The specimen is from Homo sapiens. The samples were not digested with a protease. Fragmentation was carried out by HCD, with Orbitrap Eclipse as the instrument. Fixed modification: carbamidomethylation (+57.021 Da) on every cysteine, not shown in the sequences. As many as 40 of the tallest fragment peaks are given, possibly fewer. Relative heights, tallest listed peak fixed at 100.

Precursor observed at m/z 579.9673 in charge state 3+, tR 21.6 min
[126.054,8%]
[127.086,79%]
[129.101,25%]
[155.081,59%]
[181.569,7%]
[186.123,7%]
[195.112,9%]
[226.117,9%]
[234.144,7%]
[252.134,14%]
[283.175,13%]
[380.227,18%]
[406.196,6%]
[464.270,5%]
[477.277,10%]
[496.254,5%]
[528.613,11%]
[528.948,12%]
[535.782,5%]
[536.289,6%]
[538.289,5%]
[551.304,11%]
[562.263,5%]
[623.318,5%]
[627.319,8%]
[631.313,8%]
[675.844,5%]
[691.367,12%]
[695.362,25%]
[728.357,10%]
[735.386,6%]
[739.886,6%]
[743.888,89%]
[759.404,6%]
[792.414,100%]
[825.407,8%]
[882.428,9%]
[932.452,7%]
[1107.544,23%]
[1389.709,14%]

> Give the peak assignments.
| m/z | ion |
|---|---|
| 234.144 | y2 +KS |
| 406.196 | y4 +GD |
| 631.313 | y6 +PQ |
| 728.357 | y7 +P |
| 825.407 | y8 +P |
| 882.428 | y9 +G |
| 1107.544 | y11 +PQ |
| 743.888 | y15(2+) |
| 792.414 | y16(2+) +P |
| 528.613 | y16(3+) |
| 155.081 | b2 +GP |
| 252.134 | b3 +P |
| 1389.709 | b15 |
| 695.362 | b15(2+) |
| 735.386 | y15-17(2+) |
| 127.086 | a2 |
| 186.123 | int GK |
| 195.112 | int PP |
| 226.117 | int PQ |
| 283.175 | int PGK |
| 380.227 | int PPGK |
| 623.318 | int PPQGDK |
| 528.948 | y16(3+) 13C |

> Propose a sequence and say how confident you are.
#1 GPPPPGKPQGPPPQGDKS | 99%